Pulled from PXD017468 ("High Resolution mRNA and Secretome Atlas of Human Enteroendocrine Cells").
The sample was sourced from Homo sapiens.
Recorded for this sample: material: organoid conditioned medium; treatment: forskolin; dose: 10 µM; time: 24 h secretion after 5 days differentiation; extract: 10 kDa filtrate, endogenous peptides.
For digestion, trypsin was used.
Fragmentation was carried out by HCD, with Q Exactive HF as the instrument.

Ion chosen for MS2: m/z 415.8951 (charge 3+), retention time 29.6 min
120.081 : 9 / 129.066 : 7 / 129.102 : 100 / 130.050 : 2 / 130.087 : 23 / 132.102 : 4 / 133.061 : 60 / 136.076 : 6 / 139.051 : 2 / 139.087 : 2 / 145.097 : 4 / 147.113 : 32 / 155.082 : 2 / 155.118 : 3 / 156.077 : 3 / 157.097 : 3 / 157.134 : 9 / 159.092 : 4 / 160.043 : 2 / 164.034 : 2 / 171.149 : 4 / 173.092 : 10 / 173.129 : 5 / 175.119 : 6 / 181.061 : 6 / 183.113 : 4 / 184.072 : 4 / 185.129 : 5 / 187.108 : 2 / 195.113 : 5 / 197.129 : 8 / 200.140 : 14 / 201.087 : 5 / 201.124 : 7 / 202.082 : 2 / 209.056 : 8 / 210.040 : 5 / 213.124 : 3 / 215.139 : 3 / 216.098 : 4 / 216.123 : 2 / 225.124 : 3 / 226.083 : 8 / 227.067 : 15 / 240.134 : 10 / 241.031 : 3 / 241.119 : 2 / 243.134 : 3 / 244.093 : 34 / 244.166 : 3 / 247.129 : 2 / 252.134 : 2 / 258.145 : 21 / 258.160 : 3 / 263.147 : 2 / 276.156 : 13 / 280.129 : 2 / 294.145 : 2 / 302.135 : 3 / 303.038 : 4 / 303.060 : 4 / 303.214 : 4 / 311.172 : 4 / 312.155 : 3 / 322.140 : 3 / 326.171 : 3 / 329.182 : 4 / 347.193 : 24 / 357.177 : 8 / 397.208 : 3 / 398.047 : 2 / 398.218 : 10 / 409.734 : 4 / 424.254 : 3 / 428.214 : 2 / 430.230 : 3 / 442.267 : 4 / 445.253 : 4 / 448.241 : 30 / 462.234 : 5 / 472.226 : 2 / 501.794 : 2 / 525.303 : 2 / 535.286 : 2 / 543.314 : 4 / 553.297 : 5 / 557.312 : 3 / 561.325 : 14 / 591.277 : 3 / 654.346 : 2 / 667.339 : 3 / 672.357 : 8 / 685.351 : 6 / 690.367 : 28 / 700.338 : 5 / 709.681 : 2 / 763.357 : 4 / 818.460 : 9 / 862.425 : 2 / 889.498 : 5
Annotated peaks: 147.113 -> y1, 276.156 -> y2, 347.193 -> y3, 448.241 -> y4, 561.325 -> y5, 690.367 -> y6, 818.460 -> y7, 409.734 -> y7++, 889.498 -> y8, 445.253 -> y8++, 501.794 -> y9++, 244.093 -> b2, 357.177 -> b3, 428.214 -> b4, 685.351 -> b6, 129.102 -> y1-H2O, 130.087 -> y1-NH3, 258.145 -> y2-H2O, 430.230 -> y4-H2O, 543.314 -> y5-H2O, 672.357 -> y6-H2O, 557.312 -> y10-NH3++, 226.083 -> b2-H2O, 227.067 -> b2-NH3, 667.339 -> b6-H2O, 216.098 -> a2, 329.182 -> a3, 145.097 -> internal-TA-CO, 155.082 -> internal-TA-H2O, 157.134 -> internal-LA-CO, 173.092 -> internal-TA, 185.129 -> internal-LA, 197.129 -> internal-LT-H2O, 200.140 -> internal-AK, 201.087 -> internal-AE, 215.139 -> internal-LT, 225.124 -> internal-EL-H2O, 243.134 -> internal-EL, 302.135 -> internal-TAE, 442.267 -> internal-LAKE
Sequence: DQLAKELTAEK
How sure: firm, 99%
Also possible: n/a
Molecular formula: C53H92N14O20; Theoretical neutral mass: 1244.6612 Da; Explained intensity: 63%; Bonds covered: 9 of 10; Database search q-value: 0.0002; From protein: Chromogranin-A (CHGA, P10645); Location: 346-356; Species: Homo sapiens; Neutral mass: 1244.663 Da; Cleavage: one end was not made by the enzyme; Residues whose order the peaks leave open: D1-Q2